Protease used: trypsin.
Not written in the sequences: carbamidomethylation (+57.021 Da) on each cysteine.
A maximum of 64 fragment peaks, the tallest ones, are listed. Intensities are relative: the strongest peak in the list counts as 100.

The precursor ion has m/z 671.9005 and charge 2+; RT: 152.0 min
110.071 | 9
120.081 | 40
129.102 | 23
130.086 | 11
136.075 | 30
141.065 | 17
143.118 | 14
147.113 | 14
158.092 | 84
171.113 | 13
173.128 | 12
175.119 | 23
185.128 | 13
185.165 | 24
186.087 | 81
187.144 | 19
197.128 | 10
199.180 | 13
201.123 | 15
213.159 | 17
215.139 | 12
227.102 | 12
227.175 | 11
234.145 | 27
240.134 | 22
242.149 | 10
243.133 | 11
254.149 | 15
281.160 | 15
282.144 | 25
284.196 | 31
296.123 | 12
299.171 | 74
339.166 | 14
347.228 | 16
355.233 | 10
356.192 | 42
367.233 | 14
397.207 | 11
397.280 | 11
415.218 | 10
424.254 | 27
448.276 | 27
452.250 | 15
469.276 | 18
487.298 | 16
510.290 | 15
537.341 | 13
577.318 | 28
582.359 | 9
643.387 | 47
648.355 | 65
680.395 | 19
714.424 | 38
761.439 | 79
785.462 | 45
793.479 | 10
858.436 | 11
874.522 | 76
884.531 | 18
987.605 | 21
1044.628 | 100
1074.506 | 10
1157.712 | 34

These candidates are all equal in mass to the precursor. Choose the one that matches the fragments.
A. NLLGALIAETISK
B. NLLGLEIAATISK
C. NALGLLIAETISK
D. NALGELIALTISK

Answer: C
Totals of matched b and y ions: 10 for A, 4 for B, 16 for C and 10 for D.

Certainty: very high, 99%
Annotation: y1-18 129.10, y1-17 130.09, internal LG-28 143.12, y1 147.11, a2 158.09, internal LG 171.11, internal IS-28 173.13, internal AL 185.13, b2 186.09, internal TI-28 187.14, internal TI-18 197.13, internal LL-28 199.18, internal IS 201.12, internal TI 215.14, internal LL 227.18, y2 234.15, internal ALG 242.15, b3-18 281.16, b3-17 282.14, internal LGL 284.20, b3 299.17, b4-17 339.17, y3 347.23, internal ALGL 355.23, b4 356.19, internal LGLL 397.28, internal IAET 415.22, y4 448.28, b5-17 452.25, b5 469.28, y5 577.32, b6 582.36, y6 648.36, y7 761.44, y8 874.52, y9 987.61, y10 1044.63, y11 1157.71